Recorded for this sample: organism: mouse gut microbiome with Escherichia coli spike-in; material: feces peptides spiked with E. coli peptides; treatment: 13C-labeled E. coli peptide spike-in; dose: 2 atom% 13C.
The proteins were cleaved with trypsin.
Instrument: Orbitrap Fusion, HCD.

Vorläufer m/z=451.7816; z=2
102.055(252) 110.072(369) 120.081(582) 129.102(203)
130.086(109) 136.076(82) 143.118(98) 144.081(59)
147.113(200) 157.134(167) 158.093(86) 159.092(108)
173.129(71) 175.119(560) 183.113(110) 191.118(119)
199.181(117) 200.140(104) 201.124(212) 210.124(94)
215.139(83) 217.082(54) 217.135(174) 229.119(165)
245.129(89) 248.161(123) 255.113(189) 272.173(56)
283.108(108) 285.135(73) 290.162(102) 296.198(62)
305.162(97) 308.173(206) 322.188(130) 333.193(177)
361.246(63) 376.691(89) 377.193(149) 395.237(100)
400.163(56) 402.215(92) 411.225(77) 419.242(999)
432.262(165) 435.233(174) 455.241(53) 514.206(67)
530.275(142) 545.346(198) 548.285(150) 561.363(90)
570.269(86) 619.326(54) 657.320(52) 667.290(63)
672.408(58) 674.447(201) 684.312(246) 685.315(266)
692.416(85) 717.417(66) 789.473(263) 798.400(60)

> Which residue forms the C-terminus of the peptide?
Residue: lysine (K).

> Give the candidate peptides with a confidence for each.
  IDLSLITK (99%)

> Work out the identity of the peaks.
{"789.473": "y7", "201.124": "a2", "129.102": "y1-H2O", "674.447": "y6", "147.113": "y1", "229.119": "b2", "248.161": "y2", "130.086": "y1-NH3", "395.237": "y7^2", "561.363": "y5", "411.225": "b4-H2O", "361.246": "y3"}

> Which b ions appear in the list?
b2.

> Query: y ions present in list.
y1, y2, y3, y5, y6 and y7.